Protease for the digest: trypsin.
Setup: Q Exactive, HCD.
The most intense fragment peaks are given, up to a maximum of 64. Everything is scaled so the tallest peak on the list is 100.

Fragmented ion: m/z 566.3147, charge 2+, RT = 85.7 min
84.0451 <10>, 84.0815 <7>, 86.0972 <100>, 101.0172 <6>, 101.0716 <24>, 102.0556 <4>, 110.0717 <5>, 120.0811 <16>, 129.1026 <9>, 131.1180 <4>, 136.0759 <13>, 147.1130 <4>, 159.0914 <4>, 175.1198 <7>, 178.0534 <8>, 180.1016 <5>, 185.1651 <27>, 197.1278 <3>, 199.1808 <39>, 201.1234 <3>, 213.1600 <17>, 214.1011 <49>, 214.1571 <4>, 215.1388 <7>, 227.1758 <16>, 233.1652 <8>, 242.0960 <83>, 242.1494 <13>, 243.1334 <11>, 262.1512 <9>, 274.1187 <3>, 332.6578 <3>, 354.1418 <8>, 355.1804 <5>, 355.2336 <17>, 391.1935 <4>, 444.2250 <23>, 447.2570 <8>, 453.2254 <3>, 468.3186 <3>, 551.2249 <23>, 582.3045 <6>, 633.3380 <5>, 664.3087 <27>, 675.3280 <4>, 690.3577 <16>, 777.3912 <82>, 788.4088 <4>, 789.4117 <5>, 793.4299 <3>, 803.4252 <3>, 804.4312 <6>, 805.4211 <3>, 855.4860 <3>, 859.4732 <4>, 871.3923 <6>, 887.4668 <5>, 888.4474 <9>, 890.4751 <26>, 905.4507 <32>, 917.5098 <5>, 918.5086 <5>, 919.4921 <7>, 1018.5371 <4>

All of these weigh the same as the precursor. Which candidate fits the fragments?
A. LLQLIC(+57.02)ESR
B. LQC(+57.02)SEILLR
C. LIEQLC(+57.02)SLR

Best fit: A
Counting the matched b and y ions gives 13 for A, 4 for B and 5 for C.

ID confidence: 0.99
Assignments: [(84.0451, "imm E-H2O"), (86.0972, "imm L/I"), (101.0716, "imm Q"), (102.0556, "imm E"), (175.1198, "y1"), (199.1808, "a2"), (214.1571, "int. LQ-CO"), (227.1758, "b2"), (242.1494, "int. LQ"), (262.1512, "y2"), (332.6578, "y5²⁺"), (355.2336, "b3"), (391.1935, "y3"), (444.2250, "y7-H2O²⁺"), (453.2254, "y7²⁺"), (468.3186, "b4"), (551.2249, "y4"), (664.3087, "y5"), (777.3912, "y6"), (905.4507, "y7"), (1018.5371, "y8")]